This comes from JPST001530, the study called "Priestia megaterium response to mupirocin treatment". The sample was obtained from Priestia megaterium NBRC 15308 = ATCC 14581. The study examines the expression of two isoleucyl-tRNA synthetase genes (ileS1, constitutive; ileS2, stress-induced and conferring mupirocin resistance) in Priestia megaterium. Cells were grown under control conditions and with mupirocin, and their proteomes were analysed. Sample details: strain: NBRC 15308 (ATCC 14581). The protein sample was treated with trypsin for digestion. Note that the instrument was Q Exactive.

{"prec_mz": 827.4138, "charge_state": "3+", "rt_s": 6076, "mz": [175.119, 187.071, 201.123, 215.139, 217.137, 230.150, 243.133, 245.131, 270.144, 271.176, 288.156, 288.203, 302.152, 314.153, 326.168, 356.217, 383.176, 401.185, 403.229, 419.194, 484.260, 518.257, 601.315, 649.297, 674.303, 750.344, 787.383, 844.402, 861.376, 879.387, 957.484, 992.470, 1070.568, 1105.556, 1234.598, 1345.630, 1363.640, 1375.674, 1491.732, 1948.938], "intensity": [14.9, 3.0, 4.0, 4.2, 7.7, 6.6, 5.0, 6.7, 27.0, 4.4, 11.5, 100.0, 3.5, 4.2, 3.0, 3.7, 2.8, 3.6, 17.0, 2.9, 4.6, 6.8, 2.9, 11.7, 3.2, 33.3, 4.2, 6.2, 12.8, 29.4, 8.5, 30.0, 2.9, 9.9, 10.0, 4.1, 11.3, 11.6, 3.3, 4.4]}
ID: SSIMLGLGETKEEIIETMDDLR
Probability: 0.80
Alternative assignments: SSIMIGLGETKEEIIETMDDLR (0.15)
Precursor neutral mass: 2479.220 Da
Fragment assignments (top candidate):
ion	m/z
y(1)	175.119
int GE	187.071
int SI	201.123
int EI-CO	215.139
int IM-CO	217.137
int TK	230.150
int EI	243.133
int IM	245.131
b(3)-H2O	270.144
y(2)-NH3	271.176
b(3)	288.156
y(2)	288.203
int MLG	302.152
int EII	356.217
b(4)-H2O	401.185
y(3)	403.229
b(4)	419.194
y(4)	518.257
y(5)	649.297
y(6)	750.344
y(7)-H2O	861.376
y(7)	879.387
y(8)	992.470
y(9)	1105.556
y(10)	1234.598
y(11)-H2O	1345.630
y(11)	1363.640
b(13)	1375.674
y(12)	1491.732
y(17)	1948.938